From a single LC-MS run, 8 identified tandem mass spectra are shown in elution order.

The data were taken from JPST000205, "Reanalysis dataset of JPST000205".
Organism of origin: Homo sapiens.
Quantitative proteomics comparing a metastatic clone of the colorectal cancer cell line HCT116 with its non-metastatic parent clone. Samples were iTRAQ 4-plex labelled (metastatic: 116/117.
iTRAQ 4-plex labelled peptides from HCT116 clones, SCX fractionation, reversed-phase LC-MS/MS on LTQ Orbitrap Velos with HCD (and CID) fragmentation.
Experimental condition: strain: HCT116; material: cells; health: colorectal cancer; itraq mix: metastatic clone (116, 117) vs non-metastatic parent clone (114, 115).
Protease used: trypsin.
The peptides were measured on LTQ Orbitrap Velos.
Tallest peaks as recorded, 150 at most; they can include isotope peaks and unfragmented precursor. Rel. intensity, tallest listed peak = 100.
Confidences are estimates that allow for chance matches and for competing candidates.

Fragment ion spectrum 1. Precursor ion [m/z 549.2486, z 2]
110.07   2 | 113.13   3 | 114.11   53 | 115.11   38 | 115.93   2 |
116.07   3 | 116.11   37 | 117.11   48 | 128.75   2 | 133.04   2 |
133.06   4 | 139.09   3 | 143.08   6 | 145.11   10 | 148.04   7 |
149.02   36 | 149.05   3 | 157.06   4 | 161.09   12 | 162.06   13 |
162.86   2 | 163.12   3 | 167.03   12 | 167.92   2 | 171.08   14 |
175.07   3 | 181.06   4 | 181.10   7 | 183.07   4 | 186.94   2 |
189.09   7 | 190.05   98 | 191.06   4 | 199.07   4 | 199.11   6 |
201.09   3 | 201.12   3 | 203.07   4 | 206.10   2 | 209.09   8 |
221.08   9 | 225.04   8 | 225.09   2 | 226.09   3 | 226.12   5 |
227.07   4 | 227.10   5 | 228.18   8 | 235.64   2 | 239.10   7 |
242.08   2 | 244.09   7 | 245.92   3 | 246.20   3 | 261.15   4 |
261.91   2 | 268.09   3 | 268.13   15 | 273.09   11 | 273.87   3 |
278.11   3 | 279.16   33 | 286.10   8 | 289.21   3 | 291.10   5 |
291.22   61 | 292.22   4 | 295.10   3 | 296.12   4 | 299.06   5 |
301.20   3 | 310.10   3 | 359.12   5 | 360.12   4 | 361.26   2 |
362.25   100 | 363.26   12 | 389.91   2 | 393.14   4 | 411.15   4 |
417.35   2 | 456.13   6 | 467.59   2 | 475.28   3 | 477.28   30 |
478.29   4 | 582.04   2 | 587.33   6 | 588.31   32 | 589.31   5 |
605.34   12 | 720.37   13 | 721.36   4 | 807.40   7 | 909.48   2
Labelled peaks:
y1 +K(+144.10): 291.22
y2 +A: 362.25
y3 +D: 477.28
y4 +Q: 605.34
y5 +D: 720.37
y6 +S: 807.40
b1 +(+42.01)-M(+15.99): 190.05
b2 +T: 291.10
y4-H2O: 587.33
y4-NH3: 588.31
b2-CH4SO: 227.10
b2-H2O: 273.09
a1: 162.06
TS-CO internal: 161.09
TS-H2O internal: 171.08
SD-CO internal: 175.07
TS internal: 189.09
SD internal: 203.07
DQ internal: 244.09
DQD internal: 359.12
reporter: 114.11
reporter: 115.11
reporter: 116.11
reporter: 117.11
b1 isotope: 191.06
y1 isotope: 292.22
y2 isotope: 363.26
y4-NH3 isotope: 589.31
Best candidate: (+42.01)-M(+15.99)TSDQDAK(+144.10)
Match confidence: 99%
Intensity explained: 65%; Cleavages seen: 7 of 7; Neutral mass: 1096.483 Da

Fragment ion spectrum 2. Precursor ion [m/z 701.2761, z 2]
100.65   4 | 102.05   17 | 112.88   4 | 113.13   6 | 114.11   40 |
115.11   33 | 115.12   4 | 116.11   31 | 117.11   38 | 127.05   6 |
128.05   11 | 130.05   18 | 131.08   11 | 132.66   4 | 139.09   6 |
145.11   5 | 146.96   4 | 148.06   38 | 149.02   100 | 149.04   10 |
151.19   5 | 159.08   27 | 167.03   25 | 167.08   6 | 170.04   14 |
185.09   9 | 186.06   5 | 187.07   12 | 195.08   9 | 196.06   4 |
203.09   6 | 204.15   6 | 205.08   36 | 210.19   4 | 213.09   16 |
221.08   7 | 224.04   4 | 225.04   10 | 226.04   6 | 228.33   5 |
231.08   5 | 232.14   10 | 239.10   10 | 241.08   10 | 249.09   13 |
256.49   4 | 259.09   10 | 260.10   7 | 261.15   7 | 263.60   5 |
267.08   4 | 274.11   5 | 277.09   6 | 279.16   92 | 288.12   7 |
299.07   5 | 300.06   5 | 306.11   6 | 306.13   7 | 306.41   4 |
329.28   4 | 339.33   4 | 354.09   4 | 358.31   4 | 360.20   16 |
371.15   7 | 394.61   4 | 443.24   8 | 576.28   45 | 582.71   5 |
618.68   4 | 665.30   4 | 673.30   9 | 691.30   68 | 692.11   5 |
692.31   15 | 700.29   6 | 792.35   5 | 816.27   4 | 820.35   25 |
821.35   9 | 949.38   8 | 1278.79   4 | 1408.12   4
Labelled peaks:
y1 +E: 148.06
y2 +G: 205.08
y3 +T: 306.13
b1 +(+144.10)-S: 232.14
b2 +Q: 360.20
b4 +TD: 576.28
b5 +D: 691.30
b6 +E: 820.35
b7 +E: 949.38
y1-H2O: 130.05
y2-H2O: 187.07
y3-H2O: 288.12
b3-H2O: 443.24
a1: 204.15
a6: 792.35
M(+15.99)TG internal: 306.11
immonium E: 102.05
tag ion: 145.11
reporter: 114.11
reporter: 115.11
reporter: 115.12
reporter: 116.11
reporter: 117.11
b5 isotope: 692.31
b6 isotope: 821.35
Best candidate: (+144.10)-SQTDDEEM(+15.99)TGE
Match confidence: 99%
Intensity explained: 46%; Cleavages seen: 9 of 10; Neutral mass: 1400.538 Da

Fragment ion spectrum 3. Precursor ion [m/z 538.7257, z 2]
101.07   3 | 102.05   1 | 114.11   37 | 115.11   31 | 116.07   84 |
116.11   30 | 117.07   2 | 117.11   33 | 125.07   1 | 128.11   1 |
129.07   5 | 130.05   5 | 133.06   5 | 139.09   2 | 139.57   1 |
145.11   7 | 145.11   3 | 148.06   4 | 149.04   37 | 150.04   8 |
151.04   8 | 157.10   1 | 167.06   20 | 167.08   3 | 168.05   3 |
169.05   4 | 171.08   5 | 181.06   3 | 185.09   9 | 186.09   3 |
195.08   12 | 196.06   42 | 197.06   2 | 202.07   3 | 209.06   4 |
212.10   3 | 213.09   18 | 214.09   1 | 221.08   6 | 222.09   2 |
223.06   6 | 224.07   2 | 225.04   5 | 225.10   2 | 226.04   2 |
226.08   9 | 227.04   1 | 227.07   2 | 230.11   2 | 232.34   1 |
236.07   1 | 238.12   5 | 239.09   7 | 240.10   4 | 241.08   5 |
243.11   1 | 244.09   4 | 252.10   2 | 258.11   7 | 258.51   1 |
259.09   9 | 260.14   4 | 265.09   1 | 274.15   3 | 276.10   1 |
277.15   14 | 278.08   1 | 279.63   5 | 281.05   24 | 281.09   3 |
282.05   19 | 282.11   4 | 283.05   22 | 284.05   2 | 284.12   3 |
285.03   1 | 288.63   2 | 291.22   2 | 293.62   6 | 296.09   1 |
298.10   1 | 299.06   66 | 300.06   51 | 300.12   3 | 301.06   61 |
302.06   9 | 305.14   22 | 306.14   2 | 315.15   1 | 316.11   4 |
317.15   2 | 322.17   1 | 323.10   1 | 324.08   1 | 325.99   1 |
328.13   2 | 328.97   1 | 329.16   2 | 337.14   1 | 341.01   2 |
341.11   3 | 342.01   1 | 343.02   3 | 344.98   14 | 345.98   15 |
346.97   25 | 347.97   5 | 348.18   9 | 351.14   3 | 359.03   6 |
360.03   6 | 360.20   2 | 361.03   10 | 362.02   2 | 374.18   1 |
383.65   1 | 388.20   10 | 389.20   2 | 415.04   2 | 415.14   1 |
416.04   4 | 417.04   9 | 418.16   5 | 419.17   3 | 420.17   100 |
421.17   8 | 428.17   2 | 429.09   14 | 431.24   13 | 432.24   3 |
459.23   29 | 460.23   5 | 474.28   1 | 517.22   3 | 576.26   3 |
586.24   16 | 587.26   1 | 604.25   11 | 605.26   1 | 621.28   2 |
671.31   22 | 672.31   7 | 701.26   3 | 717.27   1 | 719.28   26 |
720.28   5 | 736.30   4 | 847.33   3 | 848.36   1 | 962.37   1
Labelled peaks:
y2 +NP: 230.11
b1 +(+144.10)-C(+57.02): 305.14
b2 +D: 420.17
b3 +P: 517.22
b4 +S: 604.25
b5 +D: 719.28
b6 +Q: 847.33
y2-H2O: 212.10
y2-NH3: 213.09
b4-H2O: 586.24
b5-H2O: 701.26
a1: 277.15
a4: 576.26
DPS-H2O internal: 282.11
DPS internal: 300.12
immonium Q: 101.07
reporter: 114.11
reporter: 115.11
reporter: 116.11
reporter: 117.11
b1 isotope: 306.14
b2 isotope: 421.17
b5 isotope: 720.28
Best candidate: (+144.10)-C(+57.02)DPSDQNP
Match confidence: 98%
Intensity explained: 29%; Cleavages seen: 6 of 7; Neutral mass: 1075.437 Da

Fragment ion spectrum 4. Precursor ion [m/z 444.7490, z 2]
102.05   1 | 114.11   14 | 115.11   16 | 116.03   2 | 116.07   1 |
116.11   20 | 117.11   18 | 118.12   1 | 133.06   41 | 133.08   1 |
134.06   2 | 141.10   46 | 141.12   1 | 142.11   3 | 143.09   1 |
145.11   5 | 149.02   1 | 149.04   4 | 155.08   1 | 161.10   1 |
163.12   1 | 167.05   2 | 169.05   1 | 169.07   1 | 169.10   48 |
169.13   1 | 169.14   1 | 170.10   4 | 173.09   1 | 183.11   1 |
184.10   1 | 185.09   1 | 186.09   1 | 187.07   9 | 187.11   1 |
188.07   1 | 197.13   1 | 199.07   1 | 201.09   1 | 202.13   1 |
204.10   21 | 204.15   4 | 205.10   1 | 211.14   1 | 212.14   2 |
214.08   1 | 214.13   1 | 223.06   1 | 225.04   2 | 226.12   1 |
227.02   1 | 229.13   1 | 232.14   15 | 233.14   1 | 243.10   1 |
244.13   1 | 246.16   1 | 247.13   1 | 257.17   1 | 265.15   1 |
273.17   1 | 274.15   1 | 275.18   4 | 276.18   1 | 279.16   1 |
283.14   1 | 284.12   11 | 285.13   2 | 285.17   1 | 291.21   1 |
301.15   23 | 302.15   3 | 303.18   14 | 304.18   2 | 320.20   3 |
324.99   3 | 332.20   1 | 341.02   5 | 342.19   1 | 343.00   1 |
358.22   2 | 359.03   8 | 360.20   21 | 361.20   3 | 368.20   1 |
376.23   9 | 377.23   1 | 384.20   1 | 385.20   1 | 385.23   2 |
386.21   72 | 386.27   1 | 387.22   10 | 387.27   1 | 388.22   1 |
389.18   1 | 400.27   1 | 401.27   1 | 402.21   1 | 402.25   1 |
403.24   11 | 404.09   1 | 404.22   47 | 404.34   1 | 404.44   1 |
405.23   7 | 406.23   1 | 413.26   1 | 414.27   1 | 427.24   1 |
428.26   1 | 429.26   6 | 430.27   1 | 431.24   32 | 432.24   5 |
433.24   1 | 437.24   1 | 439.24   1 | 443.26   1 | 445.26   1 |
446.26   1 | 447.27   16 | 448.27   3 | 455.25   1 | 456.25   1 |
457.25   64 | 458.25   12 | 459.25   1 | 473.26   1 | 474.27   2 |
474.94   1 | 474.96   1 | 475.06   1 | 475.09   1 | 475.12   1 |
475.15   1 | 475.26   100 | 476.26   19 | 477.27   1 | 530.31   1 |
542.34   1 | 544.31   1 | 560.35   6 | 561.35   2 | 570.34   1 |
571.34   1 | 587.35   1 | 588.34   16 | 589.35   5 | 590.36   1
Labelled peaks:
y1 +N: 133.06
y2 +A: 204.10
y3 +P: 301.15
b1 +(+144.10)-S: 232.14
b2 +A: 303.18
b3 +T: 404.22
b4 +A: 475.26
b5 +I: 588.34
y2-H2O: 186.09
y2-NH3: 187.07
y3-H2O: 283.14
y3-NH3: 284.12
b2-H2O: 285.17
b3-H2O: 386.21
b4-H2O: 457.25
b5-H2O: 570.34
a1: 204.15
a2: 275.18
a3: 376.23
a4: 447.27
a5: 560.35
PA-CO internal: 141.10
AT-H2O internal: 155.08
PA internal: 169.10
AT internal: 173.09
IP internal: 211.14
ATA-H2O internal: 226.12
ATA internal: 244.13
tag ion: 145.11
reporter: 114.11
reporter: 115.11
reporter: 116.11
reporter: 117.11
reporter isotope: 118.12
y1 isotope: 134.06
PA-CO internal isotope: 142.11
PA internal isotope: 170.10
y2-NH3 isotope: 188.07
y2 isotope: 205.10
b1 isotope: 233.14
y3-NH3 isotope: 285.13
y3 isotope: 302.15
b2 isotope: 304.18
a3 isotope: 377.23
b3-H2O isotope: 387.22
b3-H2O 2nd isotope: 388.22
b3 isotope: 405.23
b3 2nd isotope: 406.23
a4 isotope: 448.27
b4-H2O isotope: 458.25
b4-H2O 2nd isotope: 459.25
b4 isotope: 476.26
b4 2nd isotope: 477.27
a5 isotope: 561.35
b5-H2O isotope: 571.34
b5 isotope: 589.35
b5 2nd isotope: 590.36
Best candidate: (+144.10)-SATAIPAN
Match confidence: 99%
Intensity explained: 83%; Cleavages seen: 7 of 7; Neutral mass: 887.483 Da

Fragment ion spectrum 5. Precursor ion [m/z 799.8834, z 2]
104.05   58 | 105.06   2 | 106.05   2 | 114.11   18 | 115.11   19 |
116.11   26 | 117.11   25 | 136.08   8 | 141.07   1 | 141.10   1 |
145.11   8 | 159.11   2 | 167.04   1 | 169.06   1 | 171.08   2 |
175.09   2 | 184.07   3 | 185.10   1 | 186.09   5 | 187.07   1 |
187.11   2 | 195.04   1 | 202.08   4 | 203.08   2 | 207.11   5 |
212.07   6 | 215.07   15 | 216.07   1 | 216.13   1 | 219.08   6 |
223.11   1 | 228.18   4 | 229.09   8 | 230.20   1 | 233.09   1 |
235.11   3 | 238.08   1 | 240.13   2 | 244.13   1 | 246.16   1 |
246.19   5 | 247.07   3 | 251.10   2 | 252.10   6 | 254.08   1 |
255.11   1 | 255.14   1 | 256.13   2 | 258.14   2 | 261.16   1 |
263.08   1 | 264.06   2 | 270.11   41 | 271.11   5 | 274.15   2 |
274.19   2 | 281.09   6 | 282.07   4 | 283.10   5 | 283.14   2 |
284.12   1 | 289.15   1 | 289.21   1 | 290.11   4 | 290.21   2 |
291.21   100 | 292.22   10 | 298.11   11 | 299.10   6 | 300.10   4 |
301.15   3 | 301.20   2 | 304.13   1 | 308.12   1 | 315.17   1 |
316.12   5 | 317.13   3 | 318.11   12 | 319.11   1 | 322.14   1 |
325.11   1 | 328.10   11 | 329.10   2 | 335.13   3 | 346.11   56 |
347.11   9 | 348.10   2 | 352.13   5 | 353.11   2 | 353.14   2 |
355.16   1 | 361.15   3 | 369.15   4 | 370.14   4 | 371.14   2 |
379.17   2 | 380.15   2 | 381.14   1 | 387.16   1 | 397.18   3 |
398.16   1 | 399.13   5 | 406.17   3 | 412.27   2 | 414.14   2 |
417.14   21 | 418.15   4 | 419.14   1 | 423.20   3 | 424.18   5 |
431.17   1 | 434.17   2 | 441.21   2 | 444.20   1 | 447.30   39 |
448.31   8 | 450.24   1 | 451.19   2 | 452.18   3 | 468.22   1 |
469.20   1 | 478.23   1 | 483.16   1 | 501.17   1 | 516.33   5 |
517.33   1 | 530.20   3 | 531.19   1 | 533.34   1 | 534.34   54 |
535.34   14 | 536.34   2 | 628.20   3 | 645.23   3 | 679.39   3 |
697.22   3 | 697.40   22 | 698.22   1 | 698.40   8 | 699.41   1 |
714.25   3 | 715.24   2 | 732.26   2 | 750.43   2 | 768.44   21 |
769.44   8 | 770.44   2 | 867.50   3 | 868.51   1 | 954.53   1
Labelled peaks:
y1 +K(+144.10): 291.21
y3 +GV: 447.30
y4 +S: 534.34
y5 +Y: 697.40
y6 +A: 768.44
y7 +V: 867.50
y8 +S: 954.53
b2 +(+42.01)-GD: 215.07
b3 +M: 346.11
b4 +A: 417.14
b5 +N: 531.19
b6 +N: 645.23
b7 +S: 732.26
y1-NH3: 274.19
y4-H2O: 516.33
y5-H2O: 679.39
y6-H2O: 750.43
b3-H2O: 328.10
b4-H2O: 399.13
b6-NH3: 628.20
b7-H2O: 714.25
b7-NH3: 715.24
a2: 187.07
a3: 318.11
SV-CO internal: 159.11
MA-CO internal: 175.09
NS-H2O internal: 184.07
AN internal: 186.09
SV internal: 187.11
NS internal: 202.08
MA internal: 203.08
AY-CO internal: 207.11
DM-CO internal: 219.08
YS-CO internal: 223.11
NN internal: 229.09
YS-H2O internal: 233.09
AY internal: 235.11
SVA-H2O internal: 240.13
SGV internal: 244.13
DM internal: 247.07
YS internal: 251.10
SVA internal: 258.14
NSV-H2O internal: 283.14
NNS-H2O internal: 298.11
NSV internal: 301.15
AYS-H2O internal: 304.13
NNS internal: 316.12
MAN internal: 317.13
AYS internal: 322.14
ANNS internal: 387.16
MANN internal: 431.17
immonium M: 104.05
immonium Y: 136.08
tag ion: 145.11
reporter: 114.11
reporter: 115.11
reporter: 116.11
reporter: 117.11
immonium M isotope: 105.06
b2 isotope: 216.07
y1 isotope: 292.22
a3 isotope: 319.11
b3-H2O isotope: 329.10
b3 isotope: 347.11
b4 isotope: 418.15
y3 isotope: 448.31
y4-H2O isotope: 517.33
y4 isotope: 535.34
y4 2nd isotope: 536.34
y5 isotope: 698.40
y5 2nd isotope: 699.41
y6 isotope: 769.44
y6 2nd isotope: 770.44
y7 isotope: 868.51
Best candidate: (+42.01)-GDMANNSVAYSGVK(+144.10)
Match confidence: 99%
Intensity explained: 77%; Cleavages seen: 11 of 13; Neutral mass: 1597.752 Da

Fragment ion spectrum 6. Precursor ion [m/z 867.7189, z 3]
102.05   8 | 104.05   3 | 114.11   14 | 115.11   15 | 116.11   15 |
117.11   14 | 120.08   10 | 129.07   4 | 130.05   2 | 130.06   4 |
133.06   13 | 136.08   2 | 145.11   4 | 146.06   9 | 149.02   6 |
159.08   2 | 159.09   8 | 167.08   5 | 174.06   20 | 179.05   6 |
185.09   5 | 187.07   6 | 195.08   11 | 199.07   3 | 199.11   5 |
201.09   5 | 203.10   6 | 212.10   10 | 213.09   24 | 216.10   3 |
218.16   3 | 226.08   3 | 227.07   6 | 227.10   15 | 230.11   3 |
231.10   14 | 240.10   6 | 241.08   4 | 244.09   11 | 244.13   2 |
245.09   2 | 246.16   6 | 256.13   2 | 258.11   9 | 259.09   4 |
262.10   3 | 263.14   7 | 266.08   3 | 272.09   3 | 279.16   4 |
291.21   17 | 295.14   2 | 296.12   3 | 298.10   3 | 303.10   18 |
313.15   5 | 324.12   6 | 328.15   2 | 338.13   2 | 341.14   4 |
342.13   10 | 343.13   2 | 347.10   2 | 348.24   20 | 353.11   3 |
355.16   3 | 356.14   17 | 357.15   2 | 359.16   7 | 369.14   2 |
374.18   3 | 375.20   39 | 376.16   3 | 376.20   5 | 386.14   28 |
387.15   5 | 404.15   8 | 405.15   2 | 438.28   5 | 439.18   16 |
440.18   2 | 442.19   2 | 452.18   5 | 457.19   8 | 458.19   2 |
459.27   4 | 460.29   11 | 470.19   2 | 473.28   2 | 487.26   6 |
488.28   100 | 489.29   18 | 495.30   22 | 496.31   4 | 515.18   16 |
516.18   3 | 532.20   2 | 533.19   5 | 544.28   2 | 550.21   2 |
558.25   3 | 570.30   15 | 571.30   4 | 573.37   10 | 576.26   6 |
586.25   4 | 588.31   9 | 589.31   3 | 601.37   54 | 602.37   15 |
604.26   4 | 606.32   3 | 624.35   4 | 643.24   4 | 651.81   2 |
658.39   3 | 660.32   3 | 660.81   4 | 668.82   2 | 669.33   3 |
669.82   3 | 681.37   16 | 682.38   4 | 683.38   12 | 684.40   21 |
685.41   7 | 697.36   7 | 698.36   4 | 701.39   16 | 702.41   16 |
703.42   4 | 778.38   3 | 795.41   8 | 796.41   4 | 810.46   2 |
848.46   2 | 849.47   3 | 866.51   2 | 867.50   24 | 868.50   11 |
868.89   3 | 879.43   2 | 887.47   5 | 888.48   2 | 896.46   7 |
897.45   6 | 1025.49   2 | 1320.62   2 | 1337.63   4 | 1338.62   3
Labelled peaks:
y1 +K(+144.10): 291.21
y2 +G: 348.24
y3 +F: 495.30
y4 +E: 624.35
y5 +G: 681.37
y6 +N: 795.41
y7 +T: 896.46
y8 +E: 1025.49
y11^2+ +PNT: 669.33
b1 +(+42.01)-M: 174.06
b2 +E: 303.10
b3 +T: 404.15
b4 +E: 533.19
y6-NH3: 778.38
y7-NH3: 879.43
y11-NH3: 1320.62
y11-H2O^2+: 660.32
y11-NH3^2+: 660.81
b3-H2O: 386.14
b4-H2O: 515.18
b5-H2O: 643.24
a1: 146.06
a3: 376.16
PNT-H2O internal: 295.14
PNT internal: 313.15
PEE-H2O internal: 338.13
TEQ-H2O internal: 341.14
EQP internal: 355.16
PEE internal: 356.14
TEQ internal: 359.16
PNTE internal: 442.19
PEET internal: 457.19
PEETF internal: 604.26
immonium E: 102.05
immonium M: 104.05
immonium F: 120.08
reporter: 114.11
reporter: 115.11
reporter: 116.11
reporter: 117.11
PEE internal isotope: 357.15
b3 isotope: 405.15
y3 isotope: 496.31
b4-H2O isotope: 516.18
y11^2+ isotope: 669.82
y5 isotope: 682.38
Best candidate: (+42.01)-METEQPEETFPNTETNGEFGK(+144.10)
Match confidence: 99%
Intensity explained: 32%; Cleavages seen: 13 of 20; Neutral mass: 2600.135 Da

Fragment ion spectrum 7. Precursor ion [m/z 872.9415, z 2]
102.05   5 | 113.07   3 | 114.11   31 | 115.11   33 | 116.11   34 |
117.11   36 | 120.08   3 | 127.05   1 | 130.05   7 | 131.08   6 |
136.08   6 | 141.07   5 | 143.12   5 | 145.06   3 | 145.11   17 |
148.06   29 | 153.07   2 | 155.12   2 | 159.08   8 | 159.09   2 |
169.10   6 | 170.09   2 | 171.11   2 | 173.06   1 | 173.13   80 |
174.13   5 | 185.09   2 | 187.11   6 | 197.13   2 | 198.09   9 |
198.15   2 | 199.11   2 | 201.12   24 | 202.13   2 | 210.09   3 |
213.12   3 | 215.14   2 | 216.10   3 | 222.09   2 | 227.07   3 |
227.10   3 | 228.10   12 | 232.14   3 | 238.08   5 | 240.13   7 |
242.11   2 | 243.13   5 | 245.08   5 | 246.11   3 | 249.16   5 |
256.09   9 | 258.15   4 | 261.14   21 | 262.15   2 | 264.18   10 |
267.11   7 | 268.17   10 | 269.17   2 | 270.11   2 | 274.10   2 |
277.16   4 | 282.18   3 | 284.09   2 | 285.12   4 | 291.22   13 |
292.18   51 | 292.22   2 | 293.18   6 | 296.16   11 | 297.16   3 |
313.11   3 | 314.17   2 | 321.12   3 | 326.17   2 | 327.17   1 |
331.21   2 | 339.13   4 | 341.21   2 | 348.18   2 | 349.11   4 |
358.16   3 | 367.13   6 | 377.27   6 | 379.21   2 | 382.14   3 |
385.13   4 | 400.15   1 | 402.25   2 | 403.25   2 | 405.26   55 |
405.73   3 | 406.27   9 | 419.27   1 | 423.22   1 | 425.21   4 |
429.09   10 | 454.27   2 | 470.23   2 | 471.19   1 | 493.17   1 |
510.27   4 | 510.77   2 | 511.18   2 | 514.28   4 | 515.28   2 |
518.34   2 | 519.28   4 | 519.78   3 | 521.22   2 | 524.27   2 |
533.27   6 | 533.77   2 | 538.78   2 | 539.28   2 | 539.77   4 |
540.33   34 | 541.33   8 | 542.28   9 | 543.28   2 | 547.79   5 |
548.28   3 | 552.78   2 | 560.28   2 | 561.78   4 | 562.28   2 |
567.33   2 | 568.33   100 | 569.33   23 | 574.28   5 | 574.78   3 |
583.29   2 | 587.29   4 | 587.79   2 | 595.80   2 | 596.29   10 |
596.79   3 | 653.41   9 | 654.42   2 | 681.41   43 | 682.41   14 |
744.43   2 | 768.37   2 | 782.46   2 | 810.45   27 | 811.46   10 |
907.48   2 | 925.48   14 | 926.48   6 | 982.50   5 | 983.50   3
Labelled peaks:
y1 +E: 148.06
y2 +L: 261.14
y3 +S: 348.18
b1 +(+144.10)-F: 292.18
b2 +I: 405.26
b3 +Y: 568.33
b4 +L: 681.41
b5 +E: 810.45
b6 +D: 925.48
b7 +G: 982.50
y1-H2O: 130.05
y2-H2O: 243.13
b6-H2O: 907.48
a1: 264.18
a2: 377.27
a3: 540.33
a4: 653.41
a5: 782.46
GS-H2O internal: 127.05
GT-CO internal: 131.08
GT-H2O internal: 141.07
AV-CO internal: 143.12
GS internal: 145.06
GT internal: 159.08
VS-H2O internal: 169.10
AV internal: 171.11
DG internal: 173.06
SL-CO internal: 173.13
VS internal: 187.11
GTG-H2O internal: 198.09
SL internal: 201.12
GTG internal: 216.10
ED-H2O internal: 227.07
TGS-H2O internal: 228.10
SAV-H2O internal: 240.13
ED internal: 245.08
TGS internal: 246.11
IY-CO internal: 249.16
DGT-H2O internal: 256.09
SAV internal: 258.15
DGT internal: 274.10
IY internal: 277.16
LED internal: 358.16
YLED internal: 521.22
immonium E: 102.05
immonium F: 120.08
immonium Y: 136.08
tag ion: 145.11
reporter: 114.11
reporter: 115.11
reporter: 116.11
reporter: 117.11
SL-CO internal isotope: 174.13
SL internal isotope: 202.13
y2 isotope: 262.15
b1 isotope: 293.18
b2 isotope: 406.27
a3 isotope: 541.33
b3 isotope: 569.33
a4 isotope: 654.42
b4 isotope: 682.41
b5 isotope: 811.46
b6 isotope: 926.48
b7 isotope: 983.50
Best candidate: (+144.10)-FIYLEDGTGSAVSLE
Match confidence: 99%
Intensity explained: 77%; Cleavages seen: 10 of 14; Neutral mass: 1743.868 Da

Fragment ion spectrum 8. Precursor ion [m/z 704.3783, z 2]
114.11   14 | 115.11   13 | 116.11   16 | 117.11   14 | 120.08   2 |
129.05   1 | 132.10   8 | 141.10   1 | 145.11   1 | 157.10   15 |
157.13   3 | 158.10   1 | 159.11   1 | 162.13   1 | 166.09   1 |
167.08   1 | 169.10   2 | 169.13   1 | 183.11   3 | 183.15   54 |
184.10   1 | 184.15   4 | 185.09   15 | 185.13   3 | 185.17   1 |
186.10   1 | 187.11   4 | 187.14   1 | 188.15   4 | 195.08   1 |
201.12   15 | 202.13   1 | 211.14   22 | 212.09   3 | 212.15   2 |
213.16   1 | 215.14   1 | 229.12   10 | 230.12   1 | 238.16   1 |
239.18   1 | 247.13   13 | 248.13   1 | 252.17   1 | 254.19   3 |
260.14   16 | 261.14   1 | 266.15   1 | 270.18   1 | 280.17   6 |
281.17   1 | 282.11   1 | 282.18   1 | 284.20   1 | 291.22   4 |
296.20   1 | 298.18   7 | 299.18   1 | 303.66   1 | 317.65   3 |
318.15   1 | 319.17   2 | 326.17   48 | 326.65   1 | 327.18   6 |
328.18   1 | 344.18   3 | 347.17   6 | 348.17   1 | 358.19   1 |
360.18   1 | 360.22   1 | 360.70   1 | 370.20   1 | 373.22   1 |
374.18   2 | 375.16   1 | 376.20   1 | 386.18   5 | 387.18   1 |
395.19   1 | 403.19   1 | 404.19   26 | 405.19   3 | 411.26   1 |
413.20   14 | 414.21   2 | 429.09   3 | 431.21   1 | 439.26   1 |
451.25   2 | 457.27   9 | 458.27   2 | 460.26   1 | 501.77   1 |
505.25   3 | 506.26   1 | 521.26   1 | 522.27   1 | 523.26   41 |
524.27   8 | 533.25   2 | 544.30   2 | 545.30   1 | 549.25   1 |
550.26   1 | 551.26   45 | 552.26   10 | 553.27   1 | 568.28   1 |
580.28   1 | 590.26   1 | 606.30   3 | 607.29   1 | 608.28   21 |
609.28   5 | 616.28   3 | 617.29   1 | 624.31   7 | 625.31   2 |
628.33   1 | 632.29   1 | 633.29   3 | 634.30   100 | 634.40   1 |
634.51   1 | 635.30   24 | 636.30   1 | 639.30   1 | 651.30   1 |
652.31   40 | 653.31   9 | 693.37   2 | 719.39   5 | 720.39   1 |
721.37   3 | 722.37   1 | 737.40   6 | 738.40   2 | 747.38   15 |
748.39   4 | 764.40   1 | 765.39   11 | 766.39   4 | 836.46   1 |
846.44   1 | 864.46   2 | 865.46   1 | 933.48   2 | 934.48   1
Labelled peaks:
y1 +I: 132.10
y2 +D: 247.13
y4 +PL: 457.27
y5 +S: 544.30
b1 +(+144.10)-D: 260.14
b2 +S: 347.17
b3 +G: 404.19
b4 +F: 551.26
b5 +T: 652.31
b6 +I: 765.39
b7 +V: 864.46
y2-H2O: 229.12
y4-H2O: 439.26
b3-H2O: 386.18
b4-H2O: 533.25
b5-H2O: 634.30
b6-H2O: 747.38
b7-H2O: 846.44
b8-H2O: 933.48
a2: 319.17
a3: 376.20
a4: 523.26
a5: 624.31
a6: 737.40
SP-CO internal: 157.10
VS-CO internal: 159.11
SP-H2O internal: 167.08
VS-H2O internal: 169.10
PL-CO internal: 183.15
SP internal: 185.09
IV-CO internal: 185.17
VS internal: 187.11
TI-CO internal: 187.14
PL internal: 211.14
IV internal: 213.16
TI internal: 215.14
SPL-H2O internal: 280.17
SPL internal: 298.18
PLD internal: 326.17
SPLD internal: 413.20
immonium F: 120.08
tag ion: 145.11
reporter: 114.11
reporter: 115.11
reporter: 116.11
reporter: 117.11
SP-CO internal isotope: 158.10
PL-CO internal isotope: 184.15
SP internal isotope: 186.10
PL internal isotope: 212.15
y2-H2O isotope: 230.12
y2 isotope: 248.13
b1 isotope: 261.14
SPL-H2O internal isotope: 281.17
SPL internal isotope: 299.18
PLD internal isotope: 327.18
PLD internal 2nd isotope: 328.18
b2 isotope: 348.17
b3-H2O isotope: 387.18
b3 isotope: 405.19
SPLD internal isotope: 414.21
y4 isotope: 458.27
a4 isotope: 524.27
y5 isotope: 545.30
b4 isotope: 552.26
b4 2nd isotope: 553.27
a5 isotope: 625.31
b5-H2O isotope: 635.30
b5-H2O 2nd isotope: 636.30
b5 isotope: 653.31
a6 isotope: 738.40
b6-H2O isotope: 748.39
b6 isotope: 766.39
b7 isotope: 865.46
b8-H2O isotope: 934.48
Best candidate: (+144.10)-DSGFTIVSPLDI
Match confidence: 99%
Intensity explained: 84%; Cleavages seen: 10 of 11; Neutral mass: 1406.742 Da